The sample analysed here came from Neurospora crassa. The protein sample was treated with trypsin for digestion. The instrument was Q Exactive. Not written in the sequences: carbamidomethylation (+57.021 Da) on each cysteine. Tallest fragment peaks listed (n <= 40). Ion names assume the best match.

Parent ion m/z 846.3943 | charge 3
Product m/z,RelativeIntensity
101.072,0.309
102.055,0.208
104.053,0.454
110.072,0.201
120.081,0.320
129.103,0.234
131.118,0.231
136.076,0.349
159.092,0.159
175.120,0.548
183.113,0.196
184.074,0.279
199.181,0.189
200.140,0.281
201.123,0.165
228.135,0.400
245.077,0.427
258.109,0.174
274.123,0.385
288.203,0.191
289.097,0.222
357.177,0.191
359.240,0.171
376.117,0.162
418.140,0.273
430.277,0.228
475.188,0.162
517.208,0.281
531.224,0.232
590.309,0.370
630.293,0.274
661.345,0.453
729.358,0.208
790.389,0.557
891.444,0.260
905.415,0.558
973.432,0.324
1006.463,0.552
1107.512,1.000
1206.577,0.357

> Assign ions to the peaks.
immonium Q 101.072, immonium E 102.055, immonium M 104.053, y1 175.120, int VT-H2O 183.113, int VQ-CO 200.140, int VT 201.123, int VQ 228.135, int DE 245.077, int QE 258.109, b2 274.123, y2 288.203, int CQ 289.097, int QEV 357.177, y3 359.240, int DEM 376.117, int CQE 418.140, y4 430.277, int VDEM 475.188, int CQEV 517.208, b4 531.224, y5 590.309, b5 630.293, y6 661.345, b6 729.358, y7 790.389, y8 905.415, b8 973.432, y9 1006.463, y10 1107.512, y11 1206.577

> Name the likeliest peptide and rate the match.
* ICQEVVDEMVQVTTDEACAAIR	firm, 99%